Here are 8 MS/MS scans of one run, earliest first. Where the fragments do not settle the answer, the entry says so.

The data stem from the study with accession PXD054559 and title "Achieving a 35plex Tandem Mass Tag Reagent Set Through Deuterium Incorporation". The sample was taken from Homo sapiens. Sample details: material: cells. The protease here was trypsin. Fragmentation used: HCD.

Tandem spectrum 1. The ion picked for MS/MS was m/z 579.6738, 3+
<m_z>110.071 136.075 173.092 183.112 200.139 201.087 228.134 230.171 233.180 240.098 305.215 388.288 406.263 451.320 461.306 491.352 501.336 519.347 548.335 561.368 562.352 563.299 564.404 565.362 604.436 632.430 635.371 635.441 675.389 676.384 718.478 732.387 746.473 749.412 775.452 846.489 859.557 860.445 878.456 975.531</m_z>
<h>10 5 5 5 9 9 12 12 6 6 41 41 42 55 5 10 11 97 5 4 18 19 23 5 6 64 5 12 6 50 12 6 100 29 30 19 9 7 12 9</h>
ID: (+304.21)-TILNLEN(-17.03)SNK(+304.21) - 0.45; alternatively (+304.21)-TILNLENSN(-17.03)K(+304.21) - 0.25
Localization is not certain.
Matched peaks (first sequence):
451.320,y1
565.362,y2
749.412,y4
878.456,y5
406.263,b1
519.347,b2
632.430,b3
746.473,b4
859.557,b5
548.335,y2-NH3
635.371,y3-NH3
732.387,y4-NH3
860.445,y5-H2O
501.336,b2-H2O
491.352,a2
604.436,a3
718.478,a4
200.139,int. LN-CO
228.134,int. LN
305.215,intact tag

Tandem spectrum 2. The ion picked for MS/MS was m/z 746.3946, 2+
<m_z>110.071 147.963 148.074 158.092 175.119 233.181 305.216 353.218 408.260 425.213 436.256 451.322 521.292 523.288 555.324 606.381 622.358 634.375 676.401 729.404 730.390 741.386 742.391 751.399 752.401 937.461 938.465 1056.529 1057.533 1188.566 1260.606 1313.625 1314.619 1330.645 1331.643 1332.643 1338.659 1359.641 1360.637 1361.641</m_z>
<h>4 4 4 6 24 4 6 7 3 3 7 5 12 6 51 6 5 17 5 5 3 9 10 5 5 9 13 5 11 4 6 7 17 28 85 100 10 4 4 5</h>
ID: (+304.21)-MSVEADIN(-17.03)GLR - 0.70
Matched peaks:
175.119,y1
555.324,y5
741.386,y7
1056.529,y10
436.256,b1
523.288,b2
622.358,b3
751.399,b4
937.461,b6
158.092,y1-NH3
425.213,y4-NH3
408.260,a1
305.216,intact tag

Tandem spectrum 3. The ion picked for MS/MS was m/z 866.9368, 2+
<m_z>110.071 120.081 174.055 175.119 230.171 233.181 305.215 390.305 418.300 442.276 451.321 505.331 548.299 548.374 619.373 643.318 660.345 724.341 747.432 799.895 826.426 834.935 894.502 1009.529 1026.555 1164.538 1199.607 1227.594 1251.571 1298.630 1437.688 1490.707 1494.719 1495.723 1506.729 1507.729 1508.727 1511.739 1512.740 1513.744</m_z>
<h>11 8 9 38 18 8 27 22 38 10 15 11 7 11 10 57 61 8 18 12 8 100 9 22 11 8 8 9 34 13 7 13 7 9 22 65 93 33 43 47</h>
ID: (+304.21)-ISNQFDW(+31.99)ALM(+15.99)R - 0.90
Matched peaks:
175.119,y1
724.341,y5
418.300,b1
505.331,b2
619.373,b3
747.432,b4
894.502,b5
1009.529,b6
1227.594,b7
1298.630,b8
442.276,y4-CH4SO
660.345,y5-CH4SO
1164.538,y9-CH4SO
1251.571,y10-CH4SO
390.305,a1
1199.607,a7
834.935,precursor-CH4SO^2
120.081,F immonium
305.215,intact tag

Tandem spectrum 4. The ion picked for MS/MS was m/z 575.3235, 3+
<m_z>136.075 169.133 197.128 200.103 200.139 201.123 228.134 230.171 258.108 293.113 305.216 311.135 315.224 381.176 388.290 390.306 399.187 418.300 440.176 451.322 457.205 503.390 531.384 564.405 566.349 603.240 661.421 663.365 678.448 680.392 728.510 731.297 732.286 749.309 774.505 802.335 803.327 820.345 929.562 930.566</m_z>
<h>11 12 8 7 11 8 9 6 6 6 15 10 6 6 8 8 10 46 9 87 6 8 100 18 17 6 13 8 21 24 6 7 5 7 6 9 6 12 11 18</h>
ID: QAQEYEALLNIK(+304.21) - 0.99
Matched peaks:
451.322,y1
564.405,y2
678.448,y3
200.103,b2
457.205,b4
749.309,b6
820.345,b7
661.421,y3-NH3
774.505,y4-NH3
311.135,b3-NH3
440.176,b4-NH3
603.240,b5-NH3
731.297,b6-H2O
732.286,b6-NH3
802.335,b7-H2O
803.327,b7-NH3
200.139,int. LN-CO
228.134,int. LN
258.108,int. QE
293.113,int. EY
136.075,Y immonium
305.216,intact tag

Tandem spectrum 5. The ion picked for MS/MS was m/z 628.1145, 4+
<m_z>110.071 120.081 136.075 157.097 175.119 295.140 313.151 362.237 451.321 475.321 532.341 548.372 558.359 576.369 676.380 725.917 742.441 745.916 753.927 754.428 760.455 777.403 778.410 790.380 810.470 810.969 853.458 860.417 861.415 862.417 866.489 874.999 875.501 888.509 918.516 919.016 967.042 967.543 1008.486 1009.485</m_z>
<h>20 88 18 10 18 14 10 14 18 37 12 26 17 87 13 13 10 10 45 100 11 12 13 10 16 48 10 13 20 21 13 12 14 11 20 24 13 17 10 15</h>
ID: (+304.21)-GLTPSQIGVILRDSHGVAQVR as its M+2 isotope - 0.80; alternatively (+304.21)-GLTPSQIGVILRDSHGVAQ(+0.98)VR as its M+1 isotope - 0.05
The extra dalton could be deamidation or an isotope peak.
Matched peaks (first sequence):
175.119,y1
853.458,y8
753.927,y14^2
810.470,y15^2
362.237,b1
475.321,b2
576.369,b3
760.455,b5
888.509,b6
558.359,b3-H2O
742.441,b5-H2O
548.372,a3
295.140,int. PSQ-H2O
313.151,int. PSQ
110.071,H immonium
754.428,y14^2 13C
810.969,y15^2 13C

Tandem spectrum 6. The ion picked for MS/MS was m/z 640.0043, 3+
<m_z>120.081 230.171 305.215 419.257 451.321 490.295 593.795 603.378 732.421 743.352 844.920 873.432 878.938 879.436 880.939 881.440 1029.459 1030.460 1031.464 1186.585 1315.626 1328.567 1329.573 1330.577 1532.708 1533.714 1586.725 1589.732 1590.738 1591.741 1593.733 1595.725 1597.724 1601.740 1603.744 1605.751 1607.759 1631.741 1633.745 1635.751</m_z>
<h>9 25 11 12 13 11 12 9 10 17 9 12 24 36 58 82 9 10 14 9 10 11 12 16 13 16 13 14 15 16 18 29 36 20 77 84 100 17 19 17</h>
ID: unassigned

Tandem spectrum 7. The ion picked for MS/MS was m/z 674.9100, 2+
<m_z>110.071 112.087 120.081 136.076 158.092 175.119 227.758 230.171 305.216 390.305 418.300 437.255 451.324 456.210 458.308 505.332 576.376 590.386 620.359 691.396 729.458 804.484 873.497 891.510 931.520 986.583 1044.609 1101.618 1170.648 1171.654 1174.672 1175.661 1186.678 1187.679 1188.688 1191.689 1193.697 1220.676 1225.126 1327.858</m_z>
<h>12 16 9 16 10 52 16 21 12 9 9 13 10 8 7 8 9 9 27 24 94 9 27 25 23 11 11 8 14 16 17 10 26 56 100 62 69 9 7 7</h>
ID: (+304.21)-LSDAISIIGR - 0.99
Matched peaks:
175.119,y1
458.308,y4
729.458,y7
931.520,y9
418.300,b1
505.332,b2
620.359,b3
691.396,b4
804.484,b5
891.510,b6
158.092,y1-NH3
873.497,b6-H2O
986.583,b7-H2O
390.305,a1
112.087,R-NH3 immonium
305.216,intact tag

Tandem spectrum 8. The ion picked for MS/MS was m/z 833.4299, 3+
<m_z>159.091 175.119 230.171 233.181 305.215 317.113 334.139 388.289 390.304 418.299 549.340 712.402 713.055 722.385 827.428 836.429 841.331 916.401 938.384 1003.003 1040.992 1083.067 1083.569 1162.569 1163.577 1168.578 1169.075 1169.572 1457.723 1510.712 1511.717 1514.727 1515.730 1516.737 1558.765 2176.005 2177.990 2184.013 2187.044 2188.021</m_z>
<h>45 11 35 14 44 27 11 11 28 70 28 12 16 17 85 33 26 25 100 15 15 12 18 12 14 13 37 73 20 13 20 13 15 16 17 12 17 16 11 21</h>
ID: (+304.21)-IMYDLTSK(+304.21)PPGTTEWE + a sodium ion in place of a proton (+21.982 Da) (site open) - 0.90
Matched peaks:
334.139,y2
841.331,y7
938.384,y8
1457.723,y10
1558.765,y11
836.429,y12^2
1040.992,y15^2
418.299,b1
549.340,b2
712.402,b3
827.428,b4
1083.067,b14^2
390.304,a1
159.091,W immonium
305.215,intact tag
1083.569,b14^2 13C